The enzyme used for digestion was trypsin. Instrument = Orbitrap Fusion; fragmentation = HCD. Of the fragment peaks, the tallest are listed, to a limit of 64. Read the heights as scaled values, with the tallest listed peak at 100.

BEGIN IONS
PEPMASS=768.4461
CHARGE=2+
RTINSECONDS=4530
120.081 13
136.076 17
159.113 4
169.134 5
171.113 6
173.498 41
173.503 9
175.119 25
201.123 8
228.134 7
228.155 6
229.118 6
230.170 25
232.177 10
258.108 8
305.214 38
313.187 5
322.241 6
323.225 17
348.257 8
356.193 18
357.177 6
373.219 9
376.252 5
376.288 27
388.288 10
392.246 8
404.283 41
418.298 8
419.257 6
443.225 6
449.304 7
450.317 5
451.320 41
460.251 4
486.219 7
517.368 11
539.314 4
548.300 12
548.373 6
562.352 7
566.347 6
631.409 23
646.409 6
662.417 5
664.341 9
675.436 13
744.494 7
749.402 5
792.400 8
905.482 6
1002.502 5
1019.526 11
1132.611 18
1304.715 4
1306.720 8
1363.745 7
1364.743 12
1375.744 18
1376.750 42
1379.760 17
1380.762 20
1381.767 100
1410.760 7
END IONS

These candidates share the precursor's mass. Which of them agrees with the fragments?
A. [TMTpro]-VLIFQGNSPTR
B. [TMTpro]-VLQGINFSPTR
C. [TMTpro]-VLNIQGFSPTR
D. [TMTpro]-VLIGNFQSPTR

C; [TMTpro]-VLNIQGFSPTR. How many b and y ions does each candidate match? 7 for A, 7 for B, 12 for C and 7 for D.

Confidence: 0.99
Identified fragments: 404.283: b1, 305.214: cleaved tag, 376.288: a1, 175.119: y1, 631.409: b3, 356.193: y3-NH3, 1132.611: y10, 120.081: Imm-F, 517.368: b2, 1019.526: y9, 373.219: y3, 664.341: y6, 792.400: y7, 744.494: b4, 443.225: y4-NH3, 905.482: y8, 1002.502: y9-NH3, 460.251: y4